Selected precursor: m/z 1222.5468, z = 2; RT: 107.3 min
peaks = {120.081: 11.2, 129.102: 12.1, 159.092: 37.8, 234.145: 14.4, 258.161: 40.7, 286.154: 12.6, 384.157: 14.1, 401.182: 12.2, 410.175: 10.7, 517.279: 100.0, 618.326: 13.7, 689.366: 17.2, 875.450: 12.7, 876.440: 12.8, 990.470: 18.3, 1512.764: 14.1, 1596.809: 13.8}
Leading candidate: WVDFFDNDSQSIDWATPWSK
ID confidence: good
Formula: C114H150N26O35 | Theoretical neutral mass: 2443.0757 Da | Matched intensity: 85% | Bonds covered: 8 of 19 | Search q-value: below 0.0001 | Observed mass: 2443.079 Da | Residues the ladder does not order: W1-V2, F4-I12, P17-W18, S19-K20
Fragment ions: 120.081 -> immonium F | 129.102 -> y1-H2O | 159.092 -> immonium W | 234.145 -> y2 | 258.161 -> a2 | 286.154 -> b2 | 401.182 -> b3 | 410.175 -> int. DFF | 517.279 -> y4 | 618.326 -> y5 | 689.366 -> y6 | 875.450 -> y7 | 990.470 -> y8

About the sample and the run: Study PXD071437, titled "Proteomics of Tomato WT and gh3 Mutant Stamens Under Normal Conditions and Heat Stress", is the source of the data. Derived from Solanum lycopersicum. Proteolysis: trypsin. MS instrument: Q Exactive.